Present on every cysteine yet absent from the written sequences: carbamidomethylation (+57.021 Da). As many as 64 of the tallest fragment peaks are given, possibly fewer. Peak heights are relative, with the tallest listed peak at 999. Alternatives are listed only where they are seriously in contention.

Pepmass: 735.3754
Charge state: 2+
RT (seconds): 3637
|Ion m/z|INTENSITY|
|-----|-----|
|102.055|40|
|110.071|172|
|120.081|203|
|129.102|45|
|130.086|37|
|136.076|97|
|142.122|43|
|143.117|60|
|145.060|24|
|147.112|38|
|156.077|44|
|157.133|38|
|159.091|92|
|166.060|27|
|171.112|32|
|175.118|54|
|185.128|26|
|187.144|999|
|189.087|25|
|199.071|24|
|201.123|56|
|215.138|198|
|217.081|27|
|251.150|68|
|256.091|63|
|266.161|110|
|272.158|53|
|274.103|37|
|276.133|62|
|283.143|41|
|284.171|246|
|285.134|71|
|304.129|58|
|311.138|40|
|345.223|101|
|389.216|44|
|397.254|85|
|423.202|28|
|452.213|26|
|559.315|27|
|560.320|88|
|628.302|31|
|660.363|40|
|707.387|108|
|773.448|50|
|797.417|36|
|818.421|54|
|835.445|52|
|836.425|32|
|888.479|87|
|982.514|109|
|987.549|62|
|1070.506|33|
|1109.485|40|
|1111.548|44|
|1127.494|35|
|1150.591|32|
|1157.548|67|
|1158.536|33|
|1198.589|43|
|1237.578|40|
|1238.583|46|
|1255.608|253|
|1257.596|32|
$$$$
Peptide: TLGSEFQFYLHK, 99%
Elemental formula: C70H100N16O19
Precursor mass error: +0.8 ppm
Source protein: Carbonic anhydrase 6 (CA6, P23280)
Residues: 284-295
Organism: Homo sapiens
Measured neutral mass: 1468.736 Da
Cleavage: one end was not made by the enzyme
Identified fragments: immonium E = 102.055 | immonium H = 110.071 | immonium F = 120.081 | y1-18 = 129.102 | y1-17 = 130.086 | immonium Y = 136.076 | internal LG-28 = 143.117 | internal GS = 145.060 | y1 = 147.112 | internal LG = 171.112 | a2 = 187.144 | internal SE-28 = 189.087 | internal SE-18 = 199.071 | b2 = 215.138 | internal SE = 217.081 | internal LH = 251.150 | internal GSE-18 = 256.091 | y2-18 = 266.161 | b3 = 272.158 | internal GSE = 274.103 | internal FQ = 276.133 | internal FY-28 = 283.143 | y2 = 284.171 | internal FY = 311.138 | y3 = 397.254 | internal FQF = 423.202 | y4 = 560.320 | y10^2 = 628.302 | y5 = 707.387 | y6-17 = 818.421 | y6 = 835.445 | y7 = 982.514 | y8 = 1111.548 | y9 = 1198.589 | y10-17 = 1238.583 | y10 = 1255.608

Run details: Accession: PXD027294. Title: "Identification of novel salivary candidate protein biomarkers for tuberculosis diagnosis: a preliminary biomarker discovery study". The sample was sourced from Homo sapiens. Saliva from people presenting with symptoms suggestive of tuberculosis was profiled by label-free shotgun proteomics to find candidate diagnostic protein biomarkers. Eleven confirmed TB cases were age-matched with eleven patients with other respiratory diseases, and pooled TB and non-TB samples were also run. The digest was prepared with trypsin. Mass spectrometer Q Exactive, fragmentation HCD.